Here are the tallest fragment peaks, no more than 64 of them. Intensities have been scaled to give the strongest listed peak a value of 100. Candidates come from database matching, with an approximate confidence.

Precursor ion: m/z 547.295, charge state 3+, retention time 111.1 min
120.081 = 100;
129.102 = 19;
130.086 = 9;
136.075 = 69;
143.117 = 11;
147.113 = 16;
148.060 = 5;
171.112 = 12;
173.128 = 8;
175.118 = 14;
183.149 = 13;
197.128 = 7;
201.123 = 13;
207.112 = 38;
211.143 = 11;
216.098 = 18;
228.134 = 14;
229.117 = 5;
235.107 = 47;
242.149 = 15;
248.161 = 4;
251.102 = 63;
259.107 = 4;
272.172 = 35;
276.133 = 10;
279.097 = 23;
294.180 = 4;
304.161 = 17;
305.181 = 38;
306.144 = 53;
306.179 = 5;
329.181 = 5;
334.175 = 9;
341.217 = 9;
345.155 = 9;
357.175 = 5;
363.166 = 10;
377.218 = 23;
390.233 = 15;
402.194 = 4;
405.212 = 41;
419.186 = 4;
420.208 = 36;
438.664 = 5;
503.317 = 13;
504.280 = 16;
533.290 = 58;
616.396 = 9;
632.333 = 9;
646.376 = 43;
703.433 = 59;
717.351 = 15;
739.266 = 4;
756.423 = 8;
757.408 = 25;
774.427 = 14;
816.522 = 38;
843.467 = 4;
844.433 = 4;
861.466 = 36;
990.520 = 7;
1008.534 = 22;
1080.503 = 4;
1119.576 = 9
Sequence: YAAVVQFSQIIN(deam)GTK
Chance of being right: 99%
Other candidates: none found
Calculated mass: 1638.8617 Da
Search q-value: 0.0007
Peak annotations:
120.081 = 100 <Imm-F>;
129.102 = 19 <y1-18>;
130.086 = 9 <y1-17>;
136.075 = 69 <Imm-Y>;
143.117 = 11 <int AV-28>;
147.113 = 16 <y1>;
148.060 = 5 <n/a>;
171.112 = 12 <int AV>;
173.128 = 8 <n/a>;
175.118 = 14 <n/a>;
183.149 = 13 <n/a>;
197.128 = 7 <n/a>;
201.123 = 13 <int IN(deam)-28>;
207.112 = 38 <a2>;
211.143 = 11 <n/a>;
216.098 = 18 <int SQ>;
228.134 = 14 <int VQ>;
229.117 = 5 <int IN(deam)>;
235.107 = 47 <b2>;
242.149 = 15 <int QI>;
248.161 = 4 <y2>;
251.102 = 63 <n/a>;
259.107 = 4 <n/a>;
272.172 = 35 <n/a>;
276.133 = 10 <int QF>;
279.097 = 23 <n/a>;
294.180 = 4 <n/a>;
304.161 = 17 <n/a>;
305.181 = 38 <y3>;
306.144 = 53 <b3>;
306.179 = 5 <n/a>;
329.181 = 5 <int SQI>;
334.175 = 9 <n/a>;
341.217 = 9 <int AAVV>;
345.155 = 9 <int QFS-18>;
357.175 = 5 <n/a>;
363.166 = 10 <int QFS>;
377.218 = 23 <a4>;
390.233 = 15 <n/a>;
402.194 = 4 <y4-18>;
405.212 = 41 <b4>;
419.186 = 4 <n/a>;
420.208 = 36 <y4>;
438.664 = 5 <n/a>;
503.317 = 13 <n/a>;
504.280 = 16 <b5>;
533.290 = 58 <y5>;
616.396 = 9 <n/a>;
632.333 = 9 <b6>;
646.376 = 43 <y6>;
703.433 = 59 <n/a>;
717.351 = 15 <n/a>;
739.266 = 4 <n/a>;
756.423 = 8 <y7-18>;
757.408 = 25 <y7-17>;
774.427 = 14 <y7>;
816.522 = 38 <n/a>;
843.467 = 4 <n/a>;
844.433 = 4 <y8-17>;
861.466 = 36 <y8>;
990.520 = 7 <y9-18>;
1008.534 = 22 <y9>;
1080.503 = 4 <n/a>;
1119.576 = 9 <n/a>

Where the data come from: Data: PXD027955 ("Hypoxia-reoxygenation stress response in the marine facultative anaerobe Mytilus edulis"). Species of origin: Mytilus edulis. Conditions of this sample: material: digestive gland mitochondria; extract: phosphoprotein enrichment; treatment: hypoxia-reoxygenation (10 min anoxia, 15 min reoxygenation). Peptides were produced with trypsin as the protease. Measured on Q Exactive.